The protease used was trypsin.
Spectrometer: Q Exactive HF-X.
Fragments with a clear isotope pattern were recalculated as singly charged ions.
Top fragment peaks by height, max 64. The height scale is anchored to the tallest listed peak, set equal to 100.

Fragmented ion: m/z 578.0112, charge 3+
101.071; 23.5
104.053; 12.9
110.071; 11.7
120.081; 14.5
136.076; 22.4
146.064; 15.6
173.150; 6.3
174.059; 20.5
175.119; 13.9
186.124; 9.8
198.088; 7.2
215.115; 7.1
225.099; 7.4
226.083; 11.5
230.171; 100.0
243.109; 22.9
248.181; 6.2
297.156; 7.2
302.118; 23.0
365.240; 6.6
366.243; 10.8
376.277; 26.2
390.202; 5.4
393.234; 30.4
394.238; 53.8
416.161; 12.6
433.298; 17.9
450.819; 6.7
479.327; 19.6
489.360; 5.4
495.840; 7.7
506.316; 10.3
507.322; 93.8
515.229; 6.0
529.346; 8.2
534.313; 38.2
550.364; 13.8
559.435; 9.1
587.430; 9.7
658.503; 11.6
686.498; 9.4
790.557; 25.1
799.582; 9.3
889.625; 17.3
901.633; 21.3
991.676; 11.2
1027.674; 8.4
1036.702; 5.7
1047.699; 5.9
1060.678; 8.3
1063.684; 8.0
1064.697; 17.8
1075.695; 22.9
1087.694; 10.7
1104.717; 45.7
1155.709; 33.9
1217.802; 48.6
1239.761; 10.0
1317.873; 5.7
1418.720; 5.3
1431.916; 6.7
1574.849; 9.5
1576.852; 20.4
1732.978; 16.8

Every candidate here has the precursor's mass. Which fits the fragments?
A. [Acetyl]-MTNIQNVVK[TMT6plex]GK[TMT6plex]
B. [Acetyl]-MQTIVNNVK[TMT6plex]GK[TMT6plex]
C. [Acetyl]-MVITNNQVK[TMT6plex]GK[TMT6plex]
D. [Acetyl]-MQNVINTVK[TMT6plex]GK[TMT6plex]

D ([Acetyl]-MQNVINTVK[TMT6plex]GK[TMT6plex]). Matched b and y ion counts: 5 for A, 6 for B, 5 for C and 11 for D.

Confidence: 0.99
Peaks accounted for: 101.071 [immonium Q]; 104.053 [immonium M]; 146.064 [a1+]; 174.059 [b1+]; 230.171 [cleaved tag]; 302.118 [b2+]; 376.277 [y1+]; 416.161 [b3+]; 433.298 [y2+]; 495.840 [y5++]; 515.229 [b4+]; 790.557 [y3+]; 889.625 [y4+]; 1087.694 [y6-NH3+]; 1104.717 [y6+]; 1217.802 [y7+]